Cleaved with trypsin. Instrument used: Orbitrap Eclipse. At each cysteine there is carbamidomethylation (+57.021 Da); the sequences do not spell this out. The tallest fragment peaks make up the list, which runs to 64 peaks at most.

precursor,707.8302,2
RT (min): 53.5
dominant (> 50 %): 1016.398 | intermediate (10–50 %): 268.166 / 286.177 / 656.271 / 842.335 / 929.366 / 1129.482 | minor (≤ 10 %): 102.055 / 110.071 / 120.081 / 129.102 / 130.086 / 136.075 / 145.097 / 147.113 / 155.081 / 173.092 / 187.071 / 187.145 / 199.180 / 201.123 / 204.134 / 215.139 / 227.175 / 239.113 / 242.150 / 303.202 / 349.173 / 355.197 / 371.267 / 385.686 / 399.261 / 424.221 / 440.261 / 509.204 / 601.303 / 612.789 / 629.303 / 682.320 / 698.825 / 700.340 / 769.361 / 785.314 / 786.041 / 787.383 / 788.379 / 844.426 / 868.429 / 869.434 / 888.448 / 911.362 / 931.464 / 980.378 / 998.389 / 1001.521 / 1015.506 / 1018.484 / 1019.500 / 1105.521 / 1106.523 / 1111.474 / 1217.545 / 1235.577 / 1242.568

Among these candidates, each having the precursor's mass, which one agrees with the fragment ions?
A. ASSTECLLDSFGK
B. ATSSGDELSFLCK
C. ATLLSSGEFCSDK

C.

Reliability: 0.99
Identified fragments:
147.113: y1
349.173: y3
509.204: y4
656.271: y5
785.314: y6
842.335: y7
929.366: y8
1016.398: y9
1129.482: y10
1242.568: y11
173.092: b2
286.177: b3
399.261: b4
129.102: y1-H2O
130.086: y1-NH3
911.362: y8-H2O
998.389: y9-H2O
1111.474: y10-H2O
612.789: y11-H2O(2+)
155.081: b2-H2O
268.166: b3-H2O
888.448: b9-H2O
145.097: a2
371.267: a4
698.825: precursor-H2O(2+)
187.071: int GE
187.145: int TL-CO
199.180: int LL-CO
201.123: int LS
215.139: int TL
227.175: int LL
102.055: immonium E
120.081: immonium F